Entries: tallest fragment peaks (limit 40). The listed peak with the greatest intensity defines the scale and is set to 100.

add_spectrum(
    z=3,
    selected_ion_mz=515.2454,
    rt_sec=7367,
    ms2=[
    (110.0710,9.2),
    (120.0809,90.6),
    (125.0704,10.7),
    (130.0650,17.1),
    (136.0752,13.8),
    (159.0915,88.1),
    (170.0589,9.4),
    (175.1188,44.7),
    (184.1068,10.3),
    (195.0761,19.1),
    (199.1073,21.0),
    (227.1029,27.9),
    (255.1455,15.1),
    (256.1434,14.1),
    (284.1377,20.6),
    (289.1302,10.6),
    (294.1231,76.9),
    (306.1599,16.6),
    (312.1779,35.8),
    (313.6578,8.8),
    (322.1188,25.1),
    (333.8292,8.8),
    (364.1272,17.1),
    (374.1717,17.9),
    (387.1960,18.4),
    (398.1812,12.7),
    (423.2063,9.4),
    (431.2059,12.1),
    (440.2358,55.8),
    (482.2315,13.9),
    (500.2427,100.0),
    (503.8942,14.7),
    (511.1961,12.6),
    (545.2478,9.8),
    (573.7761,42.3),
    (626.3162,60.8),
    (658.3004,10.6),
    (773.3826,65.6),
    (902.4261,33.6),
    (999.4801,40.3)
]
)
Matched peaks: 110.0710 [Imm-H] | 120.0809 [Imm-F] | 159.0915 [Imm-W] | 175.1188 [y1] | 184.1068 [a2] | 195.0761 [b2-NH3] | 199.1073 [PE-CO internal] | 227.1029 [PE internal] | 256.1434 [PW-CO internal] | 284.1377 [PW internal] | 312.1779 [y2] | 313.6578 [y4++] | 374.1717 [FPE internal] | 387.1960 [y5++] | 398.1812 [b3] | 423.2063 [y3-NH3] | 431.2059 [PWF internal] | 440.2358 [y3] | 500.2427 [y7++] | 545.2478 [b4] | 573.7761 [y8++] | 626.3162 [y4] | 658.3004 [y9-NH3++] | 773.3826 [y5] | 902.4261 [y6] | 999.4801 [y7]
Assignment: NPWFPEFWQHR
P(correct): 99%
Chemical formula: C76H94N20O16; Calculated monoisotopic mass: 1542.7157 Da; Error: -0.8 ppm; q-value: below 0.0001; Organism: Mus musculus

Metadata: Sampled organism(s): Mus musculus. Recorded for this sample: genotype: wild type; material: forebrain; extract: integral membrane fraction (carbonate-extracted); time: adult. enzyme=trypsin.